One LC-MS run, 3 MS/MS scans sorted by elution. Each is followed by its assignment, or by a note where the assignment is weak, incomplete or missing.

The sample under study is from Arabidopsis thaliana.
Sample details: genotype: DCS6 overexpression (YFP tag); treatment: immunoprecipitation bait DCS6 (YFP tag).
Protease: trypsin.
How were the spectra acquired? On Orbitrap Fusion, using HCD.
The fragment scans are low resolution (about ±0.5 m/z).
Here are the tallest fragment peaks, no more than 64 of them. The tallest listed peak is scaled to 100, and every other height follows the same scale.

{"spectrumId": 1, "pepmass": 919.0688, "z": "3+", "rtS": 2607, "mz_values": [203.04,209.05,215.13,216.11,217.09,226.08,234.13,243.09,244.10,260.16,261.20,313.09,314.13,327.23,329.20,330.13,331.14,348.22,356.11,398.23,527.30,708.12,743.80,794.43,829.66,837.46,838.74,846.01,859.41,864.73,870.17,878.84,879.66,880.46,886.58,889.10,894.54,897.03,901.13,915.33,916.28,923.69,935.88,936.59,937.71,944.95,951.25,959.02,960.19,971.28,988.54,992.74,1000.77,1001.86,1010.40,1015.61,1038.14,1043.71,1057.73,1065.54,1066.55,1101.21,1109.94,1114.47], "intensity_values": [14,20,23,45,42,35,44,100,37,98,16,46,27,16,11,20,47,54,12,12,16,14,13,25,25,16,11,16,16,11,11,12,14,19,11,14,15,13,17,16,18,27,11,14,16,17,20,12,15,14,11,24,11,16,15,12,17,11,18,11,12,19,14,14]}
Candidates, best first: {"SISSGGGSGFGGYNGGSGGGGGGGSESGDSKSK picked at isotope +3": 0.25, "SISSGGGSGFGGYN[+0.9840]GGSGGGGGGGSESGDSKSK picked at isotope +2": 0.05, "anything else": 0.70}
Labelled peaks (first sequence):
- a3, 260.16
- y2, 234.13
- b21 2+, 829.66
- b12, 951.25
- y8 or b10, 837.46
- b11, 894.54
- b13, 1114.47
- b18 2+, 743.80
- b27 2+, 1066.55
- b23 2+, 886.58

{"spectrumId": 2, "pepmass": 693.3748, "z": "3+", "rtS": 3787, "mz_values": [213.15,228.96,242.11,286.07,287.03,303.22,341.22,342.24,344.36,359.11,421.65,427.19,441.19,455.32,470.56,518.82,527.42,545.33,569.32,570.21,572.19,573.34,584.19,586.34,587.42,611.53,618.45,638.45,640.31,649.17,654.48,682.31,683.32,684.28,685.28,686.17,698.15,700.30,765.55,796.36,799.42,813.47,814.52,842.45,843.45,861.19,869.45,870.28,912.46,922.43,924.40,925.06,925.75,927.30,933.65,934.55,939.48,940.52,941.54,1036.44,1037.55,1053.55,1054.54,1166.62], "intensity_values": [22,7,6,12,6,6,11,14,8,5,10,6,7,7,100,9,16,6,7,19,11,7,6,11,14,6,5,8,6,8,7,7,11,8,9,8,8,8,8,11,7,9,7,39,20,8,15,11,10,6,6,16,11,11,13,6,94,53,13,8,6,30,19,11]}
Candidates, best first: {"VLQN[+0.9840]DIDLLNPPAELEKR": 0.70, "VLQ[+0.9840]NDIDLLNPPAELEKR": 0.10, "anything else": 0.20}
Labelled peaks (first sequence):
- y8 2+, 470.56
- y8, 939.48
- y8 13C, 940.52
- y7, 842.45
- y9, 1053.55
- b2, 213.15
- y7 13C, 843.45
- y9 13C, 1054.54
- b10 2+, 570.21
- y9 2+, 527.42
- y15 2+, 869.45
- y16 2+, 933.65
- y10, 1166.62
- b3, 341.22
- b8, 912.46
- y12 2+, 698.15
- b7, 799.42
- y4, 545.33
- y11 2+, 640.31
- y8-NH3, 922.43
- y2, 303.22

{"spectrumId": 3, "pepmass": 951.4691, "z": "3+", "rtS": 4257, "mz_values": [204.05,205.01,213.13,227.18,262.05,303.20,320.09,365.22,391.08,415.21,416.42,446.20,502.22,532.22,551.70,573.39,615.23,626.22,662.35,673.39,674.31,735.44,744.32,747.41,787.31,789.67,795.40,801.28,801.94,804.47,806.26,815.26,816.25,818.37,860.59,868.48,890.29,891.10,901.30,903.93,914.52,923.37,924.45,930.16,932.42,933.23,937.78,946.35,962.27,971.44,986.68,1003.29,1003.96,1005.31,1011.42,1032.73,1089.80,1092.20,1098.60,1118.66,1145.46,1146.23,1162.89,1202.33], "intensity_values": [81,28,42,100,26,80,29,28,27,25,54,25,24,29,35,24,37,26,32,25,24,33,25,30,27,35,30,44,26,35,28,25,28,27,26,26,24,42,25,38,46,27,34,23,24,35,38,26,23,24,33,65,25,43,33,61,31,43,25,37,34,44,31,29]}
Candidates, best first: {"IIYGGSVNGGNSAELAKEEDIDGFLVGGA": 0.90}
PTMs: none
Source protein: Triosephosphate isomerase, chloroplastic (TIM, Q9SKP6)
Organism: Arabidopsis thaliana
Residues whose order the peaks leave open: Y3-N8, G9-N11, S12-D20, D22-G23, G27-A29
Labelled peaks:
- b2, 227.18
- y3, 204.05
- y4, 303.20
- b20 2+, 1003.29
- b11, 1032.73
- y5, 416.42
- b8, 804.47
- b23 2+, 1145.46
- y8, 735.44
- b6-H2O, 573.39